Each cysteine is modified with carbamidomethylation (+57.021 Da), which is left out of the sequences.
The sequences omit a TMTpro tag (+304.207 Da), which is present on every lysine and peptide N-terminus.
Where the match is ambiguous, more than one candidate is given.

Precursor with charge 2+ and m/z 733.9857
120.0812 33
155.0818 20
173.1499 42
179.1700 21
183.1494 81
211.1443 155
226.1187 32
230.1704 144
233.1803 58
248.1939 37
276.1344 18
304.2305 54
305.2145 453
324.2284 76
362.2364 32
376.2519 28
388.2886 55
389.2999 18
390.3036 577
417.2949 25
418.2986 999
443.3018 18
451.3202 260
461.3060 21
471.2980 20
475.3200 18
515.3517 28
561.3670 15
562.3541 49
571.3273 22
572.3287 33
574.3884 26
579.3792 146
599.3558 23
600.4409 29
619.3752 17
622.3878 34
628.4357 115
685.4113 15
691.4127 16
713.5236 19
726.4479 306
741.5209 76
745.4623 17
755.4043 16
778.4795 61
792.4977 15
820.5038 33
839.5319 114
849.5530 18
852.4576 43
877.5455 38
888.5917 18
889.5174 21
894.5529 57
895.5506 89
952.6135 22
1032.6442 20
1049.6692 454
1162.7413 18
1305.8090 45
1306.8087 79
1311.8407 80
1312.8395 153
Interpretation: IPLIFQK
Estimated confidence: 0.99
PTMs: only the fixed ones; Chemical formula: C59[13C]14H121N11[15N]4O15; Calculated monoisotopic mass: 1465.9518 Da; Intensity explained: 72%; Protein match: Rho GTPase-activating protein 18 (ARHGAP18, Q8N392); Position in protein: 342-348; Organism: Homo sapiens
Peaks accounted for: 120.0812 immonium F; 183.1494 int. PL-CO; 211.1443 int. PL; 276.1344 int. FQ; 305.2145 whole tag; 324.2284 int. PLI; 390.3036 a1; 418.2986 b1; 451.3202 y1; 471.2980 int. PLIF; 515.3517 b2; 561.3670 y2-H2O; 562.3541 y2-NH3; 579.3792 y2; 599.3558 int. PLIFQ; 600.4409 a3; 628.4357 b3; 713.5236 a4; 726.4479 y3; 741.5209 b4; 839.5319 y4; 888.5917 b5; 952.6135 y5; 1032.6442 y6-NH3; 1049.6692 y6

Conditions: The sample was prepared from Homo sapiens. Protease: trypsin. Fragmentation by HCD; spectra measured on Q Exactive HF.